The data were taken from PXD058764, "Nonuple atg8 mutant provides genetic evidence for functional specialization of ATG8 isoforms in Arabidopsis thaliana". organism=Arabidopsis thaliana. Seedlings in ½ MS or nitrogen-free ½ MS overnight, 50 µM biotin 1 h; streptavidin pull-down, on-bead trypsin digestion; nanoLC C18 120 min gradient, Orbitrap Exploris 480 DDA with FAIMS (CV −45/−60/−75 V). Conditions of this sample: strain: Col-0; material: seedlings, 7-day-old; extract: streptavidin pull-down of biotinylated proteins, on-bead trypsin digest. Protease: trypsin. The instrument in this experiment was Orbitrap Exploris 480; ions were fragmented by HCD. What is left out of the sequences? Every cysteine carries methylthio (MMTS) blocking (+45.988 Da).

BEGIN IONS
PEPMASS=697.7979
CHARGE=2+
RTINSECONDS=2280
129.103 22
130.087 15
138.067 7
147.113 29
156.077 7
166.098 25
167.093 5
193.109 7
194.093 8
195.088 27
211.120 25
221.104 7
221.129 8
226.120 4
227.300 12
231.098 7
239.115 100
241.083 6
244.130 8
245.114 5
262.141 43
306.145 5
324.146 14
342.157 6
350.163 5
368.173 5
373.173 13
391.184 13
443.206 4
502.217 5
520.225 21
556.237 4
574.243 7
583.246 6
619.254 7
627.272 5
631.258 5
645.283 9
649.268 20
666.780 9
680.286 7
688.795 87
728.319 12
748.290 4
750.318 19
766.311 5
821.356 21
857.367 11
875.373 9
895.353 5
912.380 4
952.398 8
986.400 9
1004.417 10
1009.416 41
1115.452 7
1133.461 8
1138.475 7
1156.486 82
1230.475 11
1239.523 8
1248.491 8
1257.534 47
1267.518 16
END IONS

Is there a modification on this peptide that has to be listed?
The answer is no.

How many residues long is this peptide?
It has 12 residues.

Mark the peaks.
147.113	y1 +K
262.141	y2 +D
391.184	y3 +E
520.225	y4 +E
649.268	y5 +E
750.318	y6 +T
821.356	y7 +A
952.398	y8 +M
1009.416	y9 +G
1156.486	y10 +F
1257.534	y11 +T
239.115	b2 +HT
443.206	b4 +FG
574.243	b5 +M
645.283	b6 +A
875.373	b8 +TE
1004.417	b9 +E
1133.461	b10 +E
1248.491	b11 +D
129.103	y1-H2O
130.087	y1-NH3
244.130	y2-H2O
245.114	y2-NH3
373.173	y3-H2O
502.217	y4-H2O
631.258	y5-H2O
1138.475	y10-H2O
1239.523	y11-H2O
221.104	b2-H2O
368.173	b3-H2O
556.237	b5-H2O
627.272	b6-H2O
728.319	b7-H2O
857.367	b8-H2O
986.400	b9-H2O
1115.452	b10-H2O
1230.475	b11-H2O
211.120	a2
688.795	precursor-H2O^2
231.098	int. TE
306.145	int. TFG

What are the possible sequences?
HTFGMATEEEDK
Confidence: 0.99

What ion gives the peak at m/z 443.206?
m/z: 443.206 | Ion: b4 | Description: the first 4 residues (HTFG), charge 1+

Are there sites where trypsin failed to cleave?
None were missed.

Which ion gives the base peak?
The peak at m/z 239.115 is the ion b2, which here means the first 2 residues (HT), charge 1+.